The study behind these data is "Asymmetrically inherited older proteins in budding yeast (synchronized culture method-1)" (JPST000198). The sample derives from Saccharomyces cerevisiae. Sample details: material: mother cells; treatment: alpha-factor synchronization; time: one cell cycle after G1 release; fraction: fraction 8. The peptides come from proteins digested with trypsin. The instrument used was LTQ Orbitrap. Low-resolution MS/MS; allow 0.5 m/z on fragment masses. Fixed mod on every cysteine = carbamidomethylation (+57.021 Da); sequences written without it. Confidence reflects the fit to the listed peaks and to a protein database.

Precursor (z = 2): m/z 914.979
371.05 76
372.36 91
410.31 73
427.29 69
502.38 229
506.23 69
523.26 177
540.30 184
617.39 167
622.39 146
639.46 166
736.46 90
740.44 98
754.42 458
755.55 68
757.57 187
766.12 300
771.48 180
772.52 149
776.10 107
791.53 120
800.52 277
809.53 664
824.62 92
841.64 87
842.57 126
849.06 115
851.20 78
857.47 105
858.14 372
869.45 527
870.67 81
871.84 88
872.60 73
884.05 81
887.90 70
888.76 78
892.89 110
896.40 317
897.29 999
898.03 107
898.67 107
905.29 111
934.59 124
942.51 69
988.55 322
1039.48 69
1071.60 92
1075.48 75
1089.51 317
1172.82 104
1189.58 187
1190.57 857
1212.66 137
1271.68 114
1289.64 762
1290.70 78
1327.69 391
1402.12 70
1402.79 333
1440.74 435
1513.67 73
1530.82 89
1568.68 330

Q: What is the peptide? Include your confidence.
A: NPSQIVTTLDHDIQNK[Label:13C(6)] (99%)

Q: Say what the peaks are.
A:
410.31 b4-NH3
427.29 b4
523.26 b5-NH3
540.30 b5
622.39 b6-NH3
639.46 b6
740.44 b7
766.12 y13²⁺
800.52 y14-H2O²⁺
809.53 y14²⁺
841.64 b8
849.06 y15-H2O²⁺
857.47 y7-H2O
858.14 y15²⁺
988.55 y8
1071.60 y9-H2O
1089.51 y9
1189.58 b11-NH3
1190.57 y10
1271.68 y11-H2O
1289.64 y11
1290.70 y11 iso1
1402.79 y12
1513.67 y13-NH3
1530.82 y13

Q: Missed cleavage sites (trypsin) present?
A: Missed sites: 0.